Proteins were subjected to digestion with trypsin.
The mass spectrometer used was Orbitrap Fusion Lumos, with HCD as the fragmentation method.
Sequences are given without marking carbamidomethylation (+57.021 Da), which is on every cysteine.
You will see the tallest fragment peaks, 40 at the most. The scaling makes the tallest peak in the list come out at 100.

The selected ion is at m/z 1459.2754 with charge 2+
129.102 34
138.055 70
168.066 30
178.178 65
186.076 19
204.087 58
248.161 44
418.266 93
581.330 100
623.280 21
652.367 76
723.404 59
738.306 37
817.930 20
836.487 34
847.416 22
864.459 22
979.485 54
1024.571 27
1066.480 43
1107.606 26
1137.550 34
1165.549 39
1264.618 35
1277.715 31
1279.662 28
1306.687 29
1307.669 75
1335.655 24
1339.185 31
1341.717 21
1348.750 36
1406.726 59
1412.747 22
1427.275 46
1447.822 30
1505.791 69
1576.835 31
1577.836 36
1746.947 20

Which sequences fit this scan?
{"KLPETGTHDSAGLVVAGLM(+15.99)STLAAYGLTK": "99%"}

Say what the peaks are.
y1-H2O 129.102, y2 248.161, y4 418.266, y5 581.330, internal-PETGTH 623.280, y6 652.367, y7 723.404, y8 836.487, b8 864.459, b9 979.485, y10 1024.571, y11-CH4SO 1107.606, b11 1137.550, y13-CH4SO 1277.715, a13 1279.662, b13 1307.669, y13 1341.717, y14-CH4SO 1348.750, b14 1406.726, y14 1412.747, precursor-CH4SO++ 1427.275, y15-CH4SO 1447.822, b15 1505.791, b16 1576.835, b16 M+1 1577.836, b18 1746.947